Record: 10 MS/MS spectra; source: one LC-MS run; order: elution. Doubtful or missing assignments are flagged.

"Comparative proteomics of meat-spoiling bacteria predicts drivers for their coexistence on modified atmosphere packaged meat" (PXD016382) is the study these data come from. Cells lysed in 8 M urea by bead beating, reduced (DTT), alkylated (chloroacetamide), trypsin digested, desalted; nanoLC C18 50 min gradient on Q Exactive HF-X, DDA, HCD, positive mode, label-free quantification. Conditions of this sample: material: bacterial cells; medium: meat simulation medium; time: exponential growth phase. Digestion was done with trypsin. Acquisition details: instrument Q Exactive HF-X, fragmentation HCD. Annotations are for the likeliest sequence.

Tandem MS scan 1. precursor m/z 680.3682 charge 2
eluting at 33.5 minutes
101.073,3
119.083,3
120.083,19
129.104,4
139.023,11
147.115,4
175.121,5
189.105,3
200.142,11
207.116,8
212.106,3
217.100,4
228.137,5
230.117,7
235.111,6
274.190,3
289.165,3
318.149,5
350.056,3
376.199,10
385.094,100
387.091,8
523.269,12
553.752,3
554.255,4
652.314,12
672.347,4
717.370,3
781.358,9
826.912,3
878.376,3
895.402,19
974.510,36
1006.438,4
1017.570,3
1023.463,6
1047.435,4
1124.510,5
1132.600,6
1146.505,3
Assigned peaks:
ion	m/z
a2	200.142
y10	1132.600
b2	228.137
y1	147.115
y9	1017.570
Putative peptide: NLDSAEIKDQVK
Conf.: 0.90

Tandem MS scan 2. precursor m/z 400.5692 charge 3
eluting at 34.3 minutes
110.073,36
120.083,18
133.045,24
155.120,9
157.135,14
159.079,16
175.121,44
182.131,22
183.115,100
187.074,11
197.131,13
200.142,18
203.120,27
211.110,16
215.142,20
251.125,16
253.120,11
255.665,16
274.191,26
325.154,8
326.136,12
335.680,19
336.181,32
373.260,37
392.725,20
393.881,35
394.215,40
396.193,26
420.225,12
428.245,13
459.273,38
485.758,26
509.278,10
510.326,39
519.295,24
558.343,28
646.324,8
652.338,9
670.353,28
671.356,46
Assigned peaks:
ion	m/z
y1	175.121
y6	646.324
Putative peptide: KLQALGADVER
Conf.: 0.60

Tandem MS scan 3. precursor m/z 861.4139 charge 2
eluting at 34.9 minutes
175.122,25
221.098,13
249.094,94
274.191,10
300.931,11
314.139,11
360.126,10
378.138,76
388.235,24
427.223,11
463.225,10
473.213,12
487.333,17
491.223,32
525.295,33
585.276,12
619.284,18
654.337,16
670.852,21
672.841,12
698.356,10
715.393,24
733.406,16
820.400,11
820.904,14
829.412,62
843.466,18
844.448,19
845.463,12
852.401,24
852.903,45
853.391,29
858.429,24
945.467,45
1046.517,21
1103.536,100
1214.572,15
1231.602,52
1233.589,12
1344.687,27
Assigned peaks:
ion	m/z
y10	1103.536
b2	249.094
b3	378.138
p-CH4SO^2+	829.412
y11	1231.602
p-NH3^2+	852.903
y8	945.467
y4	525.295
b4	491.223
y12	1344.687
y1	175.122
p-H2O^2+	852.401
y7	858.429
y3	388.235
y9	1046.517
b5	619.284
y5	654.337
y11-NH3	1214.572
a2	221.098
b4-H2O	473.213
y12^2+	672.841
b3-CH4SO	314.139
b4-CH4SO	427.223
b3-H2O	360.126
a4	463.225
y2	274.191
Putative peptide: M(+15.99)TELQGTSGFEHNVR
Conf.: 0.99

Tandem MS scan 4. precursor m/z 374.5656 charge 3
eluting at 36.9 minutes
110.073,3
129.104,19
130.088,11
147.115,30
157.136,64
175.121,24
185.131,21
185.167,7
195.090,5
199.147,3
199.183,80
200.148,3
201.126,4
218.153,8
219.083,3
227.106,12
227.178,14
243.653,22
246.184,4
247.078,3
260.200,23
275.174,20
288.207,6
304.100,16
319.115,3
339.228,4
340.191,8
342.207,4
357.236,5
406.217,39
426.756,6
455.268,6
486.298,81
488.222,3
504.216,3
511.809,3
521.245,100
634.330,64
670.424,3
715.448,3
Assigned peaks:
ion	m/z
y1	147.115
y1-H2O	129.104
y1-NH3	130.088
a2	185.167
y8^2+	426.756
y9^2+	455.268
y2	246.184
y7	715.448
immonium H	110.073
y10^2+	511.809
Putative peptide: VIGHEGIGIVK
Conf.: 0.90
Probably co-isolated: LLDMGAK (2+, m/z 374.21): y2 218.153, b2 227.178, y3 275.174, b3 342.207, y4 406.217, y5 521.245, y6 634.330

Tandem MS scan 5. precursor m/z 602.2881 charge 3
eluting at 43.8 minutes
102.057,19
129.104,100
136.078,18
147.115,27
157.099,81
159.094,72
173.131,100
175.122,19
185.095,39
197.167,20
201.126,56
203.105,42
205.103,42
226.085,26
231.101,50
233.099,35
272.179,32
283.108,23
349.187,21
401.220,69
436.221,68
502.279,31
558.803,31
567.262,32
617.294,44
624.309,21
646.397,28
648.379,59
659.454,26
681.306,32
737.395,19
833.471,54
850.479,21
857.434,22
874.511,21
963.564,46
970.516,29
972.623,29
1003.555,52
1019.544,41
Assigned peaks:
ion	m/z
y3	401.220
y10^2+	617.294
b2-H2O	226.085
b3-H2O	283.108
y1	175.122
a1	102.057
immonium Y	136.078
Putative peptide: ENGATVFGYHVNDPER
Conf.: 0.60

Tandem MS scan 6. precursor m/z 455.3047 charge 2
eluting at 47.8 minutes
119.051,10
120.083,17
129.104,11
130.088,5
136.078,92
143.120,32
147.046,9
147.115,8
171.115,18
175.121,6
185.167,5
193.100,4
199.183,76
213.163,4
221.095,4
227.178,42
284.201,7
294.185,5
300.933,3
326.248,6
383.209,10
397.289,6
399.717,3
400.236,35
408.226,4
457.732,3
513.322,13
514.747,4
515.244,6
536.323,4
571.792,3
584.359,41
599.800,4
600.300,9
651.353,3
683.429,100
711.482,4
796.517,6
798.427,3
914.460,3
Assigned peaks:
ion	m/z
y7	683.429
a2	199.183
b2	227.178
y6	584.359
y4	400.236
int(VA-CO)	143.120
int(VA)	171.115
y5	513.322
y4-NH3	383.209
int(IVA)	284.201
y8	796.517
b4	397.289
b3	326.248
y1	175.121
int(IV-CO)	185.167
int(IV)	213.163
Putative peptide: IIVALPGAR
Conf.: 0.99

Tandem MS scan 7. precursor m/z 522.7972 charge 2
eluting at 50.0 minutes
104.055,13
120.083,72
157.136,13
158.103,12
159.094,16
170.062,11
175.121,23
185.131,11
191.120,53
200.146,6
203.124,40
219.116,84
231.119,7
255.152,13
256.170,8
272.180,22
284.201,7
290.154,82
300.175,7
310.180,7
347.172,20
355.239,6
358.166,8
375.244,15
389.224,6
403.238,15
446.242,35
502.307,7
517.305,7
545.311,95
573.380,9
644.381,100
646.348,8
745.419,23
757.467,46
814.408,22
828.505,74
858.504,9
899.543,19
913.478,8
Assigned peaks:
ion	m/z
y6	745.419
a2	272.180
immonium W	159.094
y7	858.504
y5	646.348
y4	517.305
b2	300.175
Putative peptide: WLVELQEK
Conf.: 0.90

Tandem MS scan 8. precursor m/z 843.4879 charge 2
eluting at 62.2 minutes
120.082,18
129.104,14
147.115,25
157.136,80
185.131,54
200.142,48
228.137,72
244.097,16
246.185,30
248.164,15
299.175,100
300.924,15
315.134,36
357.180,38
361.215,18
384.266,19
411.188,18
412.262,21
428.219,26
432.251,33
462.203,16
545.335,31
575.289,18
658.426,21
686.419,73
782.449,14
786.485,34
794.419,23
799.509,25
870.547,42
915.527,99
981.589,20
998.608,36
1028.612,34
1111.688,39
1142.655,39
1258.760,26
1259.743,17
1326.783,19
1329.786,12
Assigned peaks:
ion	m/z
y6	686.419
b2	228.137
a2	200.142
y8	870.547
y10	1111.688
b3	357.180
int(NEA)	315.134
y9	998.608
b4	428.219
y11	1258.760
y7	799.509
y1	147.115
y9-NH3	981.589
b4-NH3	411.188
immonium F	120.082
b5	575.289
int(NEAF)	462.203
y2	248.164
y1-H2O	129.104
y12	1329.786
Putative peptide: INEAFLQALPELVTK
Conf.: 0.99

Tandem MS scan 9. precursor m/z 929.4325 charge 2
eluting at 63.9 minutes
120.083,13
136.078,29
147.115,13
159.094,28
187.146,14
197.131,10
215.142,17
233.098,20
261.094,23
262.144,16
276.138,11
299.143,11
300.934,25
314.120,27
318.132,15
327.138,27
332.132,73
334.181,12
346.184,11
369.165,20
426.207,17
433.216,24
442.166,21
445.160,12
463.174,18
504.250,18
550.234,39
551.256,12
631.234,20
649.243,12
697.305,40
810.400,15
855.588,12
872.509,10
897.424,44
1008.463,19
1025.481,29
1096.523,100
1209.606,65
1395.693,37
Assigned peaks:
ion	m/z
y9	1096.523
b3	332.132
y10	1209.606
y7	897.424
y5	697.305
y4	550.234
y11	1395.693
y8	1025.481
immonium W	159.094
b3-H2O	314.120
b2	261.094
a2	233.098
y8-NH3	1008.463
b4	463.174
y2	262.144
y6	810.400
int(MW)	318.132
immonium F	120.083
y1	147.115
b4-H2O	445.160
Putative peptide: EMAMWLAQSLFC(+57.02)QDK
Conf.: 0.99

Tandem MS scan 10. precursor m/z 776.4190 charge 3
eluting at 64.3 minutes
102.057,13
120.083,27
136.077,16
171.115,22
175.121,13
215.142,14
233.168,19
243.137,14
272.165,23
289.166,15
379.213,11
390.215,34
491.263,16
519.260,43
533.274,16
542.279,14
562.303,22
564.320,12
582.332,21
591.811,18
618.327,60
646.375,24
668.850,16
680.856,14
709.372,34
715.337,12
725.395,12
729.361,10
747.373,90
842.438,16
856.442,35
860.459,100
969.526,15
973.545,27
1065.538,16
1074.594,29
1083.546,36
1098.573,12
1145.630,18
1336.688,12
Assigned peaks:
ion	m/z
y7	860.459
y6	747.373
y5	618.327
y4	519.260
b11	1083.546
y3	390.215
y9	1074.594
y8	973.545
b3	272.165
b2	171.115
b6	582.332
y10	1145.630
b11-H2O	1065.538
y2	289.166
int(TL)	215.142
int(LE)	243.137
y1	175.121
immonium E	102.057
b14-H2O	1336.688
b6-H2O	564.320
y6-H2O	729.361
Putative peptide: VATPNVGSVEEVATLLEVETNR
Conf.: 0.99